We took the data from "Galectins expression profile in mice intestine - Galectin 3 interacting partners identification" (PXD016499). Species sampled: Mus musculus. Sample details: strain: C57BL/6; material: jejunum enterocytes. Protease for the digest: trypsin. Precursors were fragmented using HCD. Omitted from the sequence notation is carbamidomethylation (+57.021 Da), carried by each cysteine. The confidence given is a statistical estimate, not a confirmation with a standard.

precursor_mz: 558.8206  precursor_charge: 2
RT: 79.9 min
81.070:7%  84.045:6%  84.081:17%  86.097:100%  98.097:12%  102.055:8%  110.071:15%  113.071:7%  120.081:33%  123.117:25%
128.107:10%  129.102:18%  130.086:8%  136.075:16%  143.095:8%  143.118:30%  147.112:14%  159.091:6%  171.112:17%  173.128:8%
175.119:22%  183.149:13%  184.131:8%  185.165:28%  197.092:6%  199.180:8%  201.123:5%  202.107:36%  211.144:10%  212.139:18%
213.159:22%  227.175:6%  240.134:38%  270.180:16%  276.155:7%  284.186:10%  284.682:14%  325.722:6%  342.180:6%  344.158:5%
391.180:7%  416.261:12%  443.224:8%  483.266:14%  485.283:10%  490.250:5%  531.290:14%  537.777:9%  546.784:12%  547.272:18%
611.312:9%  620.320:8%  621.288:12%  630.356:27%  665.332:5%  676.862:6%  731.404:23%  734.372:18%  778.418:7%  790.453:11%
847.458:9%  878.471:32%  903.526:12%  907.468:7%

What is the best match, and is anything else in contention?
GIVILMVDEK
Chance of being right: 0.99

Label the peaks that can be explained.
84.045 immonium E-H2O; 84.081 immonium K-NH3; 86.097 immonium L/I; 102.055 immonium E; 129.102 y1-H2O; 130.086 y1-NH3; 143.118 a2; 147.112 y1; 171.112 b2; 270.180 b3; 276.155 y2; 391.180 y3; 490.250 y4; 621.288 y5; 734.372 y6; 847.458 y7

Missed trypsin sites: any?
No, none.

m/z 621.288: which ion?
m/z 621.288 is identified as y5, representing the last 5 residues (MVDEK), charge 1+.